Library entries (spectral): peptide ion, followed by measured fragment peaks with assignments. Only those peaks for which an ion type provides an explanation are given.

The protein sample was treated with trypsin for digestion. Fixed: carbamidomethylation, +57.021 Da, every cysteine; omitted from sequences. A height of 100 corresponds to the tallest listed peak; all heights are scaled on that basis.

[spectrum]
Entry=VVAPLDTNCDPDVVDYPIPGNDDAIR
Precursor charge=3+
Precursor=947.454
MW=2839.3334
1) 857.409 = 100 (y8)
2) 1067.547 = 78 (y10)
3) 429.208 = 39 (y8^2)
4) 136.076 = 32 (immonium Y)
5) 183.149 = 21 (int. PL-CO)
6) 1297.571 = 16 (b12)
7) 1085.492 = 16 (b10)
8) 213.087 = 15 (int. DP)
9) 199.144 = 13 (b2)
10) 1230.608 = 12 (y11)
11) 1345.634 = 11 (y12)
12) 526.250 = 11 (int. PDVVD)
13) 359.239 = 11 (y3)
14) 760.357 = 10 (y7)
15) 474.266 = 9 (y4)
16) 270.181 = 9 (b3)
17) 970.486 = 9 (y9)
18) 211.144 = 8 (int. PL)
19) 175.119 = 7 (y1)
20) 326.171 = 7 (int. PLD)
21) 171.149 = 6 (a2)
22) 312.155 = 5 (int. PDV)
23) 1396.640 = 5 (b13)
24) 615.807 = 5 (y11^2)
25) 696.392 = 4 (b7)
26) 595.344 = 4 (b6)
27) 261.124 = 4 (int. YP)
28) 703.339 = 4 (y6)
29) 840.383 = 3 (y8-NH3)
30) 480.317 = 3 (b5)
31) 1444.706 = 3 (y13)
32) 1610.738 = 3 (b15)
33) 374.208 = 3 (int. YPI)
34) 810.428 = 3 (b8)
35) 215.102 = 3 (int. DV)
36) 376.150 = 3 (int. DYP)
37) 314.170 = 3 (int. DVV)
38) 534.277 = 2 (y10^2)
39) 384.151 = 2 (int. PGND)
40) 397.207 = 2 (int. APLD)
41) 427.182 = 2 (int. DPDV)
42) 541.260 = 2 (int. PLDTN)
43) 367.233 = 2 (b4)
44) 477.241 = 2 (y9-NH3^2)
45) 328.113 = 2 (int. DPD)
46) 169.097 = 2 (int. AP)
47) 589.294 = 2 (y5)
48) 288.203 = 2 (y2)
49) 1050.526 = 2 (y10-NH3)
50) 475.219 = 2 (int. VDYP)
51) 282.180 = 2 (int. APL)
52) 839.395 = 2 (y8-H2O)
53) 269.124 = 2 (int. PGN)
54) 187.107 = 2 (int. DV-CO)
55) 427.219 = 2 (int. PLDT)
Conf.: 99%

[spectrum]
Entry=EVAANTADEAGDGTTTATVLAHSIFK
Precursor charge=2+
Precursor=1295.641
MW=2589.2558
1) 1618.839 = 100 (y16)
2) 1446.791 = 85 (y14)
3) 631.354 = 76 (y5)
4) 815.474 = 75 (y7)
5) 702.391 = 74 (y6)
6) 1689.875 = 58 (y17)
7) 494.295 = 53 (y4)
8) 1286.628 = 45 (precursor-H2O^2)
9) 568.271 = 39 (b6-H2O)
10) 1015.590 = 35 (y9)
11) 1288.722 = 35 (y12)
12) 300.155 = 32 (b3)
13) 1086.628 = 31 (y10)
14) 1187.678 = 30 (y11)
15) 282.144 = 29 (b3-H2O)
16) 294.180 = 28 (y2)
17) 1933.942 = 27 (y19)
18) 1818.916 = 27 (y18)
19) 914.539 = 25 (y8)
20) 1561.814 = 24 (y15)
21) 586.283 = 23 (b6)
22) 639.307 = 22 (b7-H2O)
23) 201.123 = 21 (a2)
24) 1181.577 = 21 (y24^2)
25) 257.123 = 21 (int. AAN)
26) 2004.986 = 20 (y20)
27) 371.192 = 20 (b4)
28) 229.118 = 19 (b2)
29) 772.344 = 19 (b8)
30) 640.292 = 18 (b7-NH3)
31) 955.400 = 18 (b10-NH3)
32) 1053.521 = 18 (y21^2)
33) 884.360 = 17 (b9-NH3)
34) 1389.772 = 17 (y13)
35) 216.097 = 16 (int. NT)
36) 287.134 = 16 (int. ANT)
37) 1110.541 = 16 (y22^2)
38) 353.181 = 15 (b4-H2O)
39) 407.265 = 15 (y3)
40) 1172.570 = 15 (y24-H2O^2)
41) 402.161 = 15 (int. NTAD)
42) 901.384 = 14 (b9)
43) 147.113 = 14 (y1)
44) 883.377 = 13 (b9-H2O)
45) 358.171 = 13 (int. AANT)
46) 485.236 = 13 (b5)
47) 1600.826 = 12 (y16-H2O)
48) 1146.051 = 11 (y23^2)
49) 467.225 = 10 (b5-H2O)
50) 954.412 = 10 (b10-H2O)
51) 1044.511 = 10 (y21-H2O^2)
52) 186.087 = 9 (int. AN)
53) 754.331 = 9 (b8-H2O)
54) 2106.039 = 8 (y21)
55) 1144.469 = 8 (b12)
56) 129.102 = 6 (y1-H2O)
57) 316.113 = 6 (int. ADE)
58) 972.424 = 6 (b10)
59) 1671.865 = 6 (y17-H2O)
60) 269.124 = 6 (int. ANT-H2O)
61) 755.319 = 5 (b8-NH3)
62) 1428.788 = 5 (y14-H2O)
63) 409.219 = 5 (int. LAHS)
64) 657.321 = 5 (b7)
Conf.: 99%